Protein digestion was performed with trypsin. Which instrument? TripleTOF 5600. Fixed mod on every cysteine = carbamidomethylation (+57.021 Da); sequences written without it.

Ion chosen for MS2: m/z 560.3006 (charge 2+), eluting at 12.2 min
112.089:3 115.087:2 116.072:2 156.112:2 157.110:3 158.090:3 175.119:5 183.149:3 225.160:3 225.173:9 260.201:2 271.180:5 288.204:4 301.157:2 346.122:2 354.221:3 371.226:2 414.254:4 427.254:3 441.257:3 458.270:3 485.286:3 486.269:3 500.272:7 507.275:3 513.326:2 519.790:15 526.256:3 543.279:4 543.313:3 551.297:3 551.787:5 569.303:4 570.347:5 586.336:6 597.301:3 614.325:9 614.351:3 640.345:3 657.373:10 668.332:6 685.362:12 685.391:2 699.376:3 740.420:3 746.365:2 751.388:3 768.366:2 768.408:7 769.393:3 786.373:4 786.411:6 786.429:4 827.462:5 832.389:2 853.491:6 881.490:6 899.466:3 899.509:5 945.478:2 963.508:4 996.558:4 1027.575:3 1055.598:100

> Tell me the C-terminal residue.
R, that is, arginine.

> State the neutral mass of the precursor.
Neutral mass: 1118.587 Da; formula: (m/z − 1.00728) × 2.

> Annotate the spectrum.
685.36: b7 | 657.37: a7 | 614.33: b6 | 768.41: b8-64 | 786.41: y8-64 | 881.49: b9-64 | 586.34: a6 | 668.33: b7-17 | 551.79: precursor-17(2+) | 175.12: y1 | 271.18: y2-17 | 543.28: b5 | 288.20: y2 | 963.51: y9 | 458.27: a4 | 526.26: b5-17 | 112.09: imm R-17 | 597.30: b6-17 | 158.09: y1-17 | 486.27: b4 | 551.30: precursor-18(2+) | 157.11: y1-18 | 699.38: y7-64 | 832.39: b8 | 746.37: y7-17 | 945.48: b9

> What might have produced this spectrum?
RISEGAAM[+15.9949]IR [99%]